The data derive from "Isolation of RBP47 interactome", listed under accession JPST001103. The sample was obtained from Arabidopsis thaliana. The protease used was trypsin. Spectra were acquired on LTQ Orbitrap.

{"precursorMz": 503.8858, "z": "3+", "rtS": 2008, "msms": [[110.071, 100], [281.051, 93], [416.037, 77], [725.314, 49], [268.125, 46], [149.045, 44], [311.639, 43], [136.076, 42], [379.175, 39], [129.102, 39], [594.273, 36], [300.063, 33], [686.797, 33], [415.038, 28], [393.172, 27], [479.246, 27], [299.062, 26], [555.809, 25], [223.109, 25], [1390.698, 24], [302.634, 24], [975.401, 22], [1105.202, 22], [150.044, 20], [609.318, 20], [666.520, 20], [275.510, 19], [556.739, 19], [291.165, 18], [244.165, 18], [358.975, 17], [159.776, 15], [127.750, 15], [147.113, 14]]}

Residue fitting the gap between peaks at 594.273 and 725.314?
The gap is 131.041, which matches methionine (M), residue mass 131.040.

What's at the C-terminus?
It is lysine (K).

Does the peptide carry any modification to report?
No.

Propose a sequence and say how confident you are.
  HPYHSYMDSTSGK: confident, 99%

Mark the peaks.
110.071 (imm. H), 129.102 (y1-H2O), 136.076 (imm. Y), 147.113 (y1), 268.125 (b4(2+)), 291.165 (y3), 302.634 (b5-H2O(2+)), 311.639 (b5(2+)), 393.172 (b6(2+)), 479.246 (y5), 556.739 (y10(2+)), 594.273 (y6), 686.797 (y12(2+)), 725.314 (y7), 975.401 (y9)

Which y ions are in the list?
y1, y3, y5, y6, y7, y9, y10 and y12.

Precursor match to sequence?
With a calculated m/z of 503.8858, the error comes to +0.1 ppm.

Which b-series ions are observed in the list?
b4, b5 and b6.